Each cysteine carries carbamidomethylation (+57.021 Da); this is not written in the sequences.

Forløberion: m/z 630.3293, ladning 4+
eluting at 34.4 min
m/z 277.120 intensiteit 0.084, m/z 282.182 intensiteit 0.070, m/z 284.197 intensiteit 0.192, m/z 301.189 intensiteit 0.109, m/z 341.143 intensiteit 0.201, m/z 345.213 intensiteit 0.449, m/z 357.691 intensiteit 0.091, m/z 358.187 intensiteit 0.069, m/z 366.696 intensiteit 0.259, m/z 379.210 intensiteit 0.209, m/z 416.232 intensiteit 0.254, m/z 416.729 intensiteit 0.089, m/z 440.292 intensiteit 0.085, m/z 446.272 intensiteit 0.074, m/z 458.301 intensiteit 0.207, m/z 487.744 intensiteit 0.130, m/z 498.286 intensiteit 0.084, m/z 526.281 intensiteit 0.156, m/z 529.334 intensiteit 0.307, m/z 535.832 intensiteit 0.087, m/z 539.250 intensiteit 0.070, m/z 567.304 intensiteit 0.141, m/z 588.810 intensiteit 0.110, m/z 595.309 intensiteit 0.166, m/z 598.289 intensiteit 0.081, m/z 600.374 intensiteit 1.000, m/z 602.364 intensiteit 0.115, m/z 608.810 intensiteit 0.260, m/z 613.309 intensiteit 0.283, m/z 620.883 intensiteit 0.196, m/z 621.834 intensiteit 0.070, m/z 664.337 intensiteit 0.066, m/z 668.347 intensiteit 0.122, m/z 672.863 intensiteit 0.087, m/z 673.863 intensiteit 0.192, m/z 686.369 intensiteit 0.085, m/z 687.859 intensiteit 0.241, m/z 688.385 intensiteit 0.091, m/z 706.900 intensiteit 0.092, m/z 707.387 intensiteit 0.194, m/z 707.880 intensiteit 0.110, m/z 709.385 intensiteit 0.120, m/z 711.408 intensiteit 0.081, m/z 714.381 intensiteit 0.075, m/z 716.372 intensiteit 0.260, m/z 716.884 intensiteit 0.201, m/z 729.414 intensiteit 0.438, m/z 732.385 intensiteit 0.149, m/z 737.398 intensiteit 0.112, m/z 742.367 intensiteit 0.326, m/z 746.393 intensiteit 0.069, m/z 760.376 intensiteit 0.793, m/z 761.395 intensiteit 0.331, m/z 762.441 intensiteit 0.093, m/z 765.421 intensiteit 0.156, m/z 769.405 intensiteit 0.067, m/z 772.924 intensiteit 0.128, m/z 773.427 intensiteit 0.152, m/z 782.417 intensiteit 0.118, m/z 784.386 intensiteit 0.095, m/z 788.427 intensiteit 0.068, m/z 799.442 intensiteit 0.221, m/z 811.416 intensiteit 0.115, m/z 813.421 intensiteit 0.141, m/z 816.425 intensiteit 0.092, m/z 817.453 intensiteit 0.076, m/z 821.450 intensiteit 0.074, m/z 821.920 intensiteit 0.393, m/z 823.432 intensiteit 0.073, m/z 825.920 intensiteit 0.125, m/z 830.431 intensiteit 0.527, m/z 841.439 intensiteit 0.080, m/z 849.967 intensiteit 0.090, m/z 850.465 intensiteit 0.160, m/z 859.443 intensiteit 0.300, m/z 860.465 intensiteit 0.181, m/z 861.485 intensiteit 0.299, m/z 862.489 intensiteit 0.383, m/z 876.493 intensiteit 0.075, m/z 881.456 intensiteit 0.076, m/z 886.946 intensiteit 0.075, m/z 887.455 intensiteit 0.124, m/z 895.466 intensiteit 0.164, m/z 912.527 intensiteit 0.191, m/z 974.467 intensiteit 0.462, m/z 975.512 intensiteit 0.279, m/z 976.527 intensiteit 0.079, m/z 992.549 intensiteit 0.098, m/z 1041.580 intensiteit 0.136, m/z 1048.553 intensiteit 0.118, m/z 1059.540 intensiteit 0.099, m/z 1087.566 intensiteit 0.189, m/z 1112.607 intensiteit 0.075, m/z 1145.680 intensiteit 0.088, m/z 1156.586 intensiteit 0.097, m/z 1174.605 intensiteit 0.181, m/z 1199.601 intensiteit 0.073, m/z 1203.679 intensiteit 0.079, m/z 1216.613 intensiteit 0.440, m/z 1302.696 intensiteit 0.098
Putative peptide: AGLHFSFVDLSKPENFEAAITPK
Certainty: 99%
Lower-ranked matches: none in contention
Mods: none
Elemental formula: C117H176N28O34
Explained intensity: 54%
Bonds covered: 16 of 22
Peaks accounted for:
  345.213 y3+
  458.301 y4+
  529.334 y5+
  600.374 y6+
  729.414 y7+
  876.493 y8+
  1216.613 y11+
  608.810 y11++
  672.863 y12++
  716.372 y13++
  772.924 y14++
  830.431 y15++
  816.425 y22+++
  379.210 b4+
  526.281 b5+
  613.309 b6+
  760.376 b7+
  859.443 b8+
  974.467 b9+
  487.744 b9++
  1087.566 b10+
  1174.605 b11+
  1302.696 b12+
  821.920 b15++
  895.466 b16++
  440.292 y4-H2O+
  711.408 y7-H2O+
  1199.601 y11-NH3+
  664.337 y12-NH3++
  595.309 b6-H2O+
  742.367 b7-H2O+
  841.439 b8-H2O+
  1156.586 b11-H2O+
  886.946 b16-NH3++
  498.286 a5+
  732.385 a7+
  277.120 int. FE
  341.143 int. PEN
  773.427 y14++ iso1
  887.455 b16-NH3++ iso1

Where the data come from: Sample organism: Myxococcus xanthus. The sample: material: cells; treatment: biotin 100 µM and cephalexin 35 µg/ml; time: 4 h; medium: 1% CTT liquid medium; extract: streptavidin enrichment of biotinylated proteins, on-bead tryptic digest. The proteins were cleaved with trypsin. Fragmentation was carried out by HCD, with Orbitrap Exploris 480 as the instrument.